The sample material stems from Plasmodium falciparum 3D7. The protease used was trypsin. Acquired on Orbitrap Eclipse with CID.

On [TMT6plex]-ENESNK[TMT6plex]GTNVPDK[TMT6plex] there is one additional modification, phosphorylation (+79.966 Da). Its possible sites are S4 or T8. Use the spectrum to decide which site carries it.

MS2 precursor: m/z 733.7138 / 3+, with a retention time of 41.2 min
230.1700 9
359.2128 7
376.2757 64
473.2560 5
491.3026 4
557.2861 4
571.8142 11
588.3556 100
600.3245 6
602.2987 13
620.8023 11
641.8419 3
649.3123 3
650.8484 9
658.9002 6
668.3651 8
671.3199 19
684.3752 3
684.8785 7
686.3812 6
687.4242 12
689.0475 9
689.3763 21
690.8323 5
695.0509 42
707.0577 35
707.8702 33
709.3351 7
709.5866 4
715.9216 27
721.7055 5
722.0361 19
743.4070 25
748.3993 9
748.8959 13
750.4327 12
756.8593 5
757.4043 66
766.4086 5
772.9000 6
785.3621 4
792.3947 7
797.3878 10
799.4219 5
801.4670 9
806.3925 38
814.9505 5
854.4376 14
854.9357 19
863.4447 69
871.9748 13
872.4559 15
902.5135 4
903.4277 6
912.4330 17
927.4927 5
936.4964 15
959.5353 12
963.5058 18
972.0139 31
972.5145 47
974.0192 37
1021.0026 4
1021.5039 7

[TMT6plex]-ENES[Phospho]NK[TMT6plex]GTNVPDK[TMT6plex], with S4 as the site. When tested against b6++ at 620.8023, y9++ at 715.9216 and y7 at 959.5353, the placement at S4 holds and the placement at T8 does not.

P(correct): 99%
Peak assignments: [(230.1700, "tag ion"), (359.2128, "b1"), (376.2757, "y1"), (473.2560, "b2"), (491.3026, "y2"), (571.8142, "b6-H3PO4++"), (588.3556, "y3"), (600.3245, "b7-H3PO4++"), (602.2987, "b3"), (620.8023, "b6++"), (649.3123, "b7++"), (650.8484, "b8-H3PO4++"), (658.9002, "y8++"), (671.3199, "b4-H3PO4"), (687.4242, "y4"), (690.8323, "b8-H2O++"), (707.8702, "b9-H3PO4++"), (715.9216, "y9++"), (750.4327, "y10-H3PO4++"), (756.8593, "b9++"), (757.4043, "b10-H3PO4++"), (785.3621, "b5-H3PO4"), (797.3878, "b10-H2O++"), (799.4219, "y10++"), (801.4670, "y5"), (806.3925, "b10++"), (814.9505, "y11-H3PO4++"), (863.4447, "b12-H3PO4++"), (871.9748, "y12-H3PO4++"), (902.5135, "y6"), (903.4277, "b12-H2O++"), (912.4330, "b12++"), (959.5353, "y7")]